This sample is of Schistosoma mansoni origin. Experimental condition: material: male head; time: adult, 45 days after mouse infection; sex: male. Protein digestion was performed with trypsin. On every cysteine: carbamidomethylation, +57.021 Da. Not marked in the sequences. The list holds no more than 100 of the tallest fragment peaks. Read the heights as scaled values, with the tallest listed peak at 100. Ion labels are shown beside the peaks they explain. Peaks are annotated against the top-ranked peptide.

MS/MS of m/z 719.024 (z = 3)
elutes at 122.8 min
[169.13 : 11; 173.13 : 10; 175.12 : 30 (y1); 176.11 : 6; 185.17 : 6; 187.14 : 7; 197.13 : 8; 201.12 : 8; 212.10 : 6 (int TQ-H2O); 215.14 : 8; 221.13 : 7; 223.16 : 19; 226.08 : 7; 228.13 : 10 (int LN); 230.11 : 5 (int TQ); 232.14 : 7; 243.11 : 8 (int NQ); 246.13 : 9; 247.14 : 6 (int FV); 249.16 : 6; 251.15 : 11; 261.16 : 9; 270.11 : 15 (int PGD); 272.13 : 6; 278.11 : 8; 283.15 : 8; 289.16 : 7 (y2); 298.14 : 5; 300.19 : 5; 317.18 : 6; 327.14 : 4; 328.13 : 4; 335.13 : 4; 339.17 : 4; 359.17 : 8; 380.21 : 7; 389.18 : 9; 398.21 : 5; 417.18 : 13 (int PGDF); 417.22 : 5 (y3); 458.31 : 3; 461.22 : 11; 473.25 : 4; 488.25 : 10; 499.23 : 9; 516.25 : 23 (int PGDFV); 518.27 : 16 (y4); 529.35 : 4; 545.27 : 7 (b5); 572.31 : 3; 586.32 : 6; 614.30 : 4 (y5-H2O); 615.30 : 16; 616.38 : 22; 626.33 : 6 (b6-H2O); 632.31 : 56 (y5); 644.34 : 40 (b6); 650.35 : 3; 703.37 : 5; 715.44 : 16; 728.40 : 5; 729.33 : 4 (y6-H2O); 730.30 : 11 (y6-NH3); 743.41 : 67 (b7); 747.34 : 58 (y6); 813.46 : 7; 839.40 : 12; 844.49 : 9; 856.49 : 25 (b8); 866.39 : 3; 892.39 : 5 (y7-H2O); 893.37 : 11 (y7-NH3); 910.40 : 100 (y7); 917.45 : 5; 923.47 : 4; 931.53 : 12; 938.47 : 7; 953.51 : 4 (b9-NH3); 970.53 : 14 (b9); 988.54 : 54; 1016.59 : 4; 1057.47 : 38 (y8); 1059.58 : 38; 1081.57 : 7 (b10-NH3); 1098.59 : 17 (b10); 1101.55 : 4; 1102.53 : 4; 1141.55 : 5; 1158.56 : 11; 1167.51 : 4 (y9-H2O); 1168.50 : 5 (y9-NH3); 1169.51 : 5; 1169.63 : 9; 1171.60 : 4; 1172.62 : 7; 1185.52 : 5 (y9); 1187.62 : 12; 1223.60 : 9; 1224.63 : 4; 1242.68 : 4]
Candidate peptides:
1) KPGDFVVLNQFYDNTQNR (99%)
PTMs: none; Elemental formula: C96H143N27O30; Monoisotopic mass: 2154.0494 Da; Intensity explained: 52%; Cleavages seen: 13 of 17; Measured neutral mass: 2154.050 Da